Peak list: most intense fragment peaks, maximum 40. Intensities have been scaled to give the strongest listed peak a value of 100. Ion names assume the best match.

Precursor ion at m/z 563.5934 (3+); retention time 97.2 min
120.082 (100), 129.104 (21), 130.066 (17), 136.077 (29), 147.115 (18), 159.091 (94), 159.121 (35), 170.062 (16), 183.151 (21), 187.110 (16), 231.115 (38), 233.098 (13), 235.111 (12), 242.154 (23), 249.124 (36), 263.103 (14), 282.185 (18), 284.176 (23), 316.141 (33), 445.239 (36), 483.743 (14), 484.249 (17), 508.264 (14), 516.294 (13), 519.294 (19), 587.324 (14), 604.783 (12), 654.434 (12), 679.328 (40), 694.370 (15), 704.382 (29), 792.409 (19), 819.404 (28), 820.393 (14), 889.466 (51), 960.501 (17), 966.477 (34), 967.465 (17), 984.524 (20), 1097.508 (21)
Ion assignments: y1 = 147.115; y2 = 284.176; y6 = 704.382; y7 = 819.404; y8 = 966.477; y8(2+) = 483.743; y1-H2O = 129.104; y10-H2O(2+) = 604.783; a2 = 249.124; internal FD-CO = 235.111; internal FD = 263.103; F immonium = 120.082; Y immonium = 136.077; W immonium = 159.091
Top candidate: EFWEMFDGSLYHK 99%
Modifications: none
Elemental formula: C80H105N17O22S
Precursor error: +14.4 ppm
Explained intensity: 45%
Cleavages seen: 5 of 12
Order taken from the database: E1-M5, G8-Y11

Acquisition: The specimen is from Homo sapiens. Sample conditions: strain: HK-2; material: cells. The proteins were cleaved with trypsin. Data were collected with HCD fragmentation on Q Exactive.